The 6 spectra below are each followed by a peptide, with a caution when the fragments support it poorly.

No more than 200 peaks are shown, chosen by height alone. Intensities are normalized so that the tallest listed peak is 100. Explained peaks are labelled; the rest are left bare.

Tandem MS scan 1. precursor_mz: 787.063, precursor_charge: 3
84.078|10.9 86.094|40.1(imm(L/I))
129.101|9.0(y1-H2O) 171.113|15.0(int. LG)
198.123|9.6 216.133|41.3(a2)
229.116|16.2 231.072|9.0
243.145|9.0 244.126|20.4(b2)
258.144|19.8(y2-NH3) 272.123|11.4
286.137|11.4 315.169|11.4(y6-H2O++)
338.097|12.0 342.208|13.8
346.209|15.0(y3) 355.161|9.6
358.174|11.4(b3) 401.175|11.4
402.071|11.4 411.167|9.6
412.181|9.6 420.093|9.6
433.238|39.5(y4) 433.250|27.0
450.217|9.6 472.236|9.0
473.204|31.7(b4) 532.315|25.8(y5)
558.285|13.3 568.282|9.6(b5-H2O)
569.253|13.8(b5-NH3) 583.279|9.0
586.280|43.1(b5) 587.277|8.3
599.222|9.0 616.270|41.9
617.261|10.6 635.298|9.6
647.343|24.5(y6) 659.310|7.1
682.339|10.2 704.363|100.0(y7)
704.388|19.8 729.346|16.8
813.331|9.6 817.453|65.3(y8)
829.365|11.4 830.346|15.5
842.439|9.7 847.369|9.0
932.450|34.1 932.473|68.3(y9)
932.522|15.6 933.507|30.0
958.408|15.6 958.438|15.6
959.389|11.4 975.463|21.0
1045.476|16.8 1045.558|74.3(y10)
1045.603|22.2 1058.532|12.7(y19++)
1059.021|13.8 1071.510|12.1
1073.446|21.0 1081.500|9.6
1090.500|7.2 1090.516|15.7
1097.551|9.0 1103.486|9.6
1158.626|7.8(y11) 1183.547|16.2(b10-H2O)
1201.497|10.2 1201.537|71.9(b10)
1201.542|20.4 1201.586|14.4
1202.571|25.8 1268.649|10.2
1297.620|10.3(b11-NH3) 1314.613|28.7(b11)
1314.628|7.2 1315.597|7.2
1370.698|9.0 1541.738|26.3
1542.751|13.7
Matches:
1) (cam)-SVNDIKDDEQILDLGDVSAQK: 70%
Neutral mass: 2358.167 Da

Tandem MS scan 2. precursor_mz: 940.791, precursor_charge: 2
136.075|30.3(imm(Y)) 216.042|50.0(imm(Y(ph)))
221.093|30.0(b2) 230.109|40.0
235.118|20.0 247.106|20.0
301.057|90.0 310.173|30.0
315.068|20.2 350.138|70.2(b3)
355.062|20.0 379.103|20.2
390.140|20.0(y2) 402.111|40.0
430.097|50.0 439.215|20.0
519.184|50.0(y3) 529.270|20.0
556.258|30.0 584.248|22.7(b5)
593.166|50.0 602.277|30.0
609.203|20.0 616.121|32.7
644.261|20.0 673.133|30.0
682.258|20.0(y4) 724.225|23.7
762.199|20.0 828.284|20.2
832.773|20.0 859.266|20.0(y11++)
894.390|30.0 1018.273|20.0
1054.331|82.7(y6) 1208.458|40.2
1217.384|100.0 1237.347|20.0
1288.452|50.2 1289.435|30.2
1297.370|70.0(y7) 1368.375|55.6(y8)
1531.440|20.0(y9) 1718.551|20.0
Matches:
1) YGEYAY(ph)Y(ph)EYEY(ph)K: 80%
2) YGEY(ph)AYY(ph)EYEY(ph)K: 5%
3) YGEYAY(ph)Y(ph)EY(ph)EYK: 5%
Neutral mass: 1879.567 Da

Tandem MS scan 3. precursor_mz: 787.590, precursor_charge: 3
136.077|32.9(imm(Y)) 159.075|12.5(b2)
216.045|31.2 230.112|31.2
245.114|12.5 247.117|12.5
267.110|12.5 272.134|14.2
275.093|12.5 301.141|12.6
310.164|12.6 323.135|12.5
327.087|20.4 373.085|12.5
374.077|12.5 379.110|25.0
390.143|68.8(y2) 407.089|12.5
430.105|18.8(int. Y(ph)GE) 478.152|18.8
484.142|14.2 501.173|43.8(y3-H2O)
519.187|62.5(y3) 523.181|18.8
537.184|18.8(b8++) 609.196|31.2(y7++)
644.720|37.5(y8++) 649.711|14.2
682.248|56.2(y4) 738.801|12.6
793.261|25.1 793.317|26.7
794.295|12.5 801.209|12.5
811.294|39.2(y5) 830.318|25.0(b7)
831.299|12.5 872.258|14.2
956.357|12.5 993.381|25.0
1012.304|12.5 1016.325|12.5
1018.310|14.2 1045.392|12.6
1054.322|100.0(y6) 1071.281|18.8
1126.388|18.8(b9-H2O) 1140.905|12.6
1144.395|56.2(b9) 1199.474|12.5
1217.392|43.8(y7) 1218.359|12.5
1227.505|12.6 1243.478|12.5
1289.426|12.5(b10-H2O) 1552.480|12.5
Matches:
1) ASNKY(ph)GEY(ph)AYY(ph)EYEY(ph)K: 90%
2) AS(ph)NKYGEY(ph)AYY(ph)EYEY(ph)K: 5%
Molecular formula: C96H129N19O43P4; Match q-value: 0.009; Neutral mass: 2359.748 Da

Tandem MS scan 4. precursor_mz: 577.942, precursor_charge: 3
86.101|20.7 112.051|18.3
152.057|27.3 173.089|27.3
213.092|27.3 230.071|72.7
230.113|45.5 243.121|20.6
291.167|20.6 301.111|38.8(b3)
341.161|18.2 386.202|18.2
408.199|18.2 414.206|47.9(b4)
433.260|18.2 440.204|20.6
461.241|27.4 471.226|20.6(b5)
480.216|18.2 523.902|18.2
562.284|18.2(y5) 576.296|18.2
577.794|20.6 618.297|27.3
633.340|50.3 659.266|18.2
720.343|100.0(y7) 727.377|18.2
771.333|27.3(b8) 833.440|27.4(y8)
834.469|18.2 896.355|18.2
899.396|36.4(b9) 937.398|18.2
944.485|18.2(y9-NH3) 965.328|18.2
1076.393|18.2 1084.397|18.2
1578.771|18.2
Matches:
1) DNAIGDANQLSAE(cam)AASK: 20%
2) DNAIGDANQLSAEAASK(cam): 15%
Neutral mass: 1730.804 Da

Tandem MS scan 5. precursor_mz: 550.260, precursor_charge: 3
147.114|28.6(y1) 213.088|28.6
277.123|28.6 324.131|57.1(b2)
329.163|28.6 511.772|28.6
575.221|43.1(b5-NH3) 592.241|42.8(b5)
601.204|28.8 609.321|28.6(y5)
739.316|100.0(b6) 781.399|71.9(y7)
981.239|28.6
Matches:
1) (cam)-EHGPNFEATAEVYK: 35%
Neutral mass: 1647.758 Da

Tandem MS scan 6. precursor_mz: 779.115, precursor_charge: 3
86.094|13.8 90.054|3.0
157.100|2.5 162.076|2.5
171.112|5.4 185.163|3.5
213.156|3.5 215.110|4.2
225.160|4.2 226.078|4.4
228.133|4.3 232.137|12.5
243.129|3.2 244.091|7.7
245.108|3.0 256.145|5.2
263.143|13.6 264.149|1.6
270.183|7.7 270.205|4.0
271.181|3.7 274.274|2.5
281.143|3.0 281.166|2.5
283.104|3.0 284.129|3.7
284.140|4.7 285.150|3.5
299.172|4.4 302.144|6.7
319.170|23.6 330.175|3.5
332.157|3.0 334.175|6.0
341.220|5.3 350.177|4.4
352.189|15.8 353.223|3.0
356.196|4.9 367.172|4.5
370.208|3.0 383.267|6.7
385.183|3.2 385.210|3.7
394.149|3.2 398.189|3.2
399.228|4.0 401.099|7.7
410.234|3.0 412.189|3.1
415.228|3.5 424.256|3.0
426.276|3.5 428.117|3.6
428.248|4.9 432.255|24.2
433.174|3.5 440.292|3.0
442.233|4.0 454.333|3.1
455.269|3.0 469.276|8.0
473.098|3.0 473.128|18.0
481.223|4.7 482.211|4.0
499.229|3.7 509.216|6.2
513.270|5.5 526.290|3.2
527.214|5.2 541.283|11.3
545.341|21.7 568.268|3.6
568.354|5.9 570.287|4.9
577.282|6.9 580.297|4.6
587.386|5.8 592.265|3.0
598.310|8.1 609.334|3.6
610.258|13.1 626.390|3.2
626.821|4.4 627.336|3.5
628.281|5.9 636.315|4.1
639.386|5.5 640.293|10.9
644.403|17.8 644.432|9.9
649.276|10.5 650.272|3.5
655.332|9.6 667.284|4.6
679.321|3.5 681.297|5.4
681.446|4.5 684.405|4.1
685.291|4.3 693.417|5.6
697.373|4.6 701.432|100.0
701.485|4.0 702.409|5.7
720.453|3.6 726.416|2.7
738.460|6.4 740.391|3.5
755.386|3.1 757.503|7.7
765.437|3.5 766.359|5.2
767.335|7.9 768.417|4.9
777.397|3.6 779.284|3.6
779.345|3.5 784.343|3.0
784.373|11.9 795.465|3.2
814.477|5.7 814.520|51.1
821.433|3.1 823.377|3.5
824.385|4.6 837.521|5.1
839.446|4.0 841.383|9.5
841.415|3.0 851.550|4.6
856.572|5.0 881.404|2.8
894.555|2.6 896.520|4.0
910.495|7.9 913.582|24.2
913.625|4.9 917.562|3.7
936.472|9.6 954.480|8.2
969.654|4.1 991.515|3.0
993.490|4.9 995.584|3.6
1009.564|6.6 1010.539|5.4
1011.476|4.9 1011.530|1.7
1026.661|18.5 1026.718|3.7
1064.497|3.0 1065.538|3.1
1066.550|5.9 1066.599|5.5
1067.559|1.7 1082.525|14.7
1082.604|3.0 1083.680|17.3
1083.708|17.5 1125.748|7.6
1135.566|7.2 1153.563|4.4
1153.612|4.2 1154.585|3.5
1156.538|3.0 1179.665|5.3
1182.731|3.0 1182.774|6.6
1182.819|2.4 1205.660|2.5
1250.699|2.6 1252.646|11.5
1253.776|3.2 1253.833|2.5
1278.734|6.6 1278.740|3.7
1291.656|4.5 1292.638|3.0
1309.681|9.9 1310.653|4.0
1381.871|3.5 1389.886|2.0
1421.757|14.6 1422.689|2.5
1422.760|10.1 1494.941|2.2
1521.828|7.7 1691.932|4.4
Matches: no peptide assigned
Neutral mass: 2334.323 Da

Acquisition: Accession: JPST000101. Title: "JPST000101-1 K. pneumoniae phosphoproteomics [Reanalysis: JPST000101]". The sample comes from Klebsiella pneumoniae. Phosphoproteomics of bacteria using a phosphopeptide enrichment protocol designed to identify over 1000 phosphopeptides from a single bacterial sample, used to define serine/threonine phosphorylation motifs. Proteins were proteolysed with trypsin. Acquisition instrument: TripleTOF 5600.